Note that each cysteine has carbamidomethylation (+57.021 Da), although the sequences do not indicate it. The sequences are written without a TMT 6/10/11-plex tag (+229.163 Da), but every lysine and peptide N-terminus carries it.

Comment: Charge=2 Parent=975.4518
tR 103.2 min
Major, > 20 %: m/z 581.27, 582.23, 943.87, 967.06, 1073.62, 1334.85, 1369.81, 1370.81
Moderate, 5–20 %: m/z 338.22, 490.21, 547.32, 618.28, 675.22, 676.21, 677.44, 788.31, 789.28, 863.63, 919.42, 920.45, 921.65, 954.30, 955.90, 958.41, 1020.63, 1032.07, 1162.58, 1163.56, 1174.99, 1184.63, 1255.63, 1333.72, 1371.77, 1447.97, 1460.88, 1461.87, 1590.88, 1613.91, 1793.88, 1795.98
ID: MEGAGIMTYADGGEYR - high
Modified residues: only the fixed ones; Theoretical neutral mass: 1948.8862 Da; Precursor error: +1.5 ppm; Explained intensity: 40%; Protein's organism: Paratrimastix pyriformis; Measured neutral mass: 1948.889 Da; Residues the ladder does not order: M1-E2, Y9-D11, G12-E14, Y15-R16
Ions assigned:
- y2, 338.22
- b2, 490.21
- b3, 547.32
- y5, 581.27
- y5 M+1, 582.23
- b4, 618.28
- b5, 675.22
- b6, 788.31
- b6 M+1, 789.28
- b7, 919.42
- b8, 1020.63
- y10, 1162.58
- b11, 1369.81

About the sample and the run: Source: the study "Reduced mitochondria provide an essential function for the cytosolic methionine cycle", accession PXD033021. The sample was obtained from Paratrimastix pyriformis. Conditions of this sample: material: cells; tmt channels: differential centrifugation subcellular fractions (LOPIT). Protein cleavage by trypsin. Instrument used: Orbitrap Fusion. Fragmentation used: CID. MS2 resolution: low (0.5 m/z tolerance).